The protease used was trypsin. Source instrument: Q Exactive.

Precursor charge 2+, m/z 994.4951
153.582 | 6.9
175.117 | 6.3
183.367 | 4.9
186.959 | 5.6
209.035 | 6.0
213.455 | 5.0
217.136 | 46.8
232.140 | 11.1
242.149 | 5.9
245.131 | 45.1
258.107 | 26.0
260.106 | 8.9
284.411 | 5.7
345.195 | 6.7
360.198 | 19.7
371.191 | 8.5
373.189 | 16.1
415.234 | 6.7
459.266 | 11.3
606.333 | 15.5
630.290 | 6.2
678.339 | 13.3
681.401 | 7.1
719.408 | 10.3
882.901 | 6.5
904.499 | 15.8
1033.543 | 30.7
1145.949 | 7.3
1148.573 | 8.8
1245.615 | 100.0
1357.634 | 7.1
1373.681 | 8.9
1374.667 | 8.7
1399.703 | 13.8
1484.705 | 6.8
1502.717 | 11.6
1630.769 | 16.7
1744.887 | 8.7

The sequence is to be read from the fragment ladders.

Neutral precursor mass: 1986.976 Da, from m/z 994.4951 at charge 2+.

The y ions, taken from the C-terminus, build up from water plus a proton (19.018):
y1 175.117: +156.099 = R
y2 232.140: +57.023 = G
y3 360.198: +128.058 = Q
y4 459.266: +99.068 = V
y5 606.333: +147.067 = F
y6 719.408: +113.075 = L/I
y8 904.499: +185.091 = a gap (could be A + N, or G + Q, in either order)
y9 1033.543: +129.044 = E
y10 1148.573: +115.030 = D
y11 1245.615: +97.042 = P
y12 1373.681: +128.066 = Q
y13 1502.717: +129.036 = E
y 1630.769: +128.052 = a gap (could be Q, or A + G, in either order)
Remaining mass between the last y ion and MH+: 357.21 = a stretch that the mass alone does not identify

Here is the b series, read from the N-terminus and starting from a proton (1.007):
b2 245.131: +244.124 = a gap (could be F + P, or L/I + M, in either order)
b4 415.234: +170.103 = a gap (could be A + V, or G + L/I, in either order)

The complement of y 1630.769 lies 113.09 from b 245.131: L/I
The complement of y 1630.769 lies 57.01 from b 415.234: G
The complement of y 1502.717 lies 71.04 from b 415.234: A

That gives [244.124 Da]LGAEQPDE[185.091 Da]LFVQGR; these steps do not settle the rest. L = Leu or Ile.

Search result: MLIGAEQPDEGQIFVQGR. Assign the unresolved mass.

ML accounts for the 244.124 gap (calc. 244.125).
GQ accounts for the 185.091 gap (calc. 185.080).
Total: 1986.983 Da calculated, 1986.976 Da from the precursor.

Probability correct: 0.99
Fragment assignments: {"175.12": "y1", "232.14": "y2", "360.20": "y3", "459.27": "y4", "606.33": "y5", "719.41": "y6", "904.50": "y8", "1033.54": "y9", "1148.57": "y10", "1245.62": "y11", "1373.68": "y12", "1502.72": "y13", "1630.77": "y15", "245.13": "b2", "415.23": "b4", "678.34": "y12-H2O^2+", "1484.71": "y13-H2O", "217.14": "a2", "242.15": "internal QI", "258.11": "internal EQ", "371.19": "internal IGAE"}